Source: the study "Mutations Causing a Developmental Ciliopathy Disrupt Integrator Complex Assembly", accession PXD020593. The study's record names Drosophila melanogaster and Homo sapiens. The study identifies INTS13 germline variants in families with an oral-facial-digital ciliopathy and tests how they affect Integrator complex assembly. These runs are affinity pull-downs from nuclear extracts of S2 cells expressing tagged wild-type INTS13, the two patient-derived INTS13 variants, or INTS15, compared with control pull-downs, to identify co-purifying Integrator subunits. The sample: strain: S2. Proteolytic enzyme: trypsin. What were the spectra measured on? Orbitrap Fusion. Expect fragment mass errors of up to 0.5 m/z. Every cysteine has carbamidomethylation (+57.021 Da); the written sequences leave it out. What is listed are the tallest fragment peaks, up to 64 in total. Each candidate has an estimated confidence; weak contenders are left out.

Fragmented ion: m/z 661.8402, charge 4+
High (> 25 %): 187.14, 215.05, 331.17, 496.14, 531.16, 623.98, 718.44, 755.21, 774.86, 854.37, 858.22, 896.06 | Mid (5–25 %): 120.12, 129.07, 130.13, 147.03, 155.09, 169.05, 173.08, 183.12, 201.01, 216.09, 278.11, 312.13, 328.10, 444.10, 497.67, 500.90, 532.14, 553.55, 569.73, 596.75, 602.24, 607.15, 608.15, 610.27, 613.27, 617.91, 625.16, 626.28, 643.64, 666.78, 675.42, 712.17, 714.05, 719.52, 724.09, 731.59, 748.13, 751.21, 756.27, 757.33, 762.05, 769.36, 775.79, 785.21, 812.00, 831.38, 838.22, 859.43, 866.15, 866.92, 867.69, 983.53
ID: ISEPMKLEHWALLLEVMQSMMK (high)
Mods: none; Molecular formula: C118H194N28O32S4; Monoisotopic mass: 2643.3297 Da; Mass error: +0.8 ppm; Backbone bonds with an ion: 10 of 21; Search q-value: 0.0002; Species: Drosophila melanogaster; Observed mass: 2643.332 Da; Order not shown by the fragments: I1-S2, E3-W10, A11-L12, M17-Q18, S19-M20
Ion assignments: {"147.03": "y1", "278.11": "y2", "496.14": "y4", "755.21": "y6", "854.37": "y7", "201.01": "b2", "626.28": "b10 2+", "718.44": "b12 2+", "774.86": "b13 2+", "831.38": "b14 2+", "896.06": "b15 2+", "607.15": "y5-NH3", "173.08": "a2", "756.27": "y6 13C"}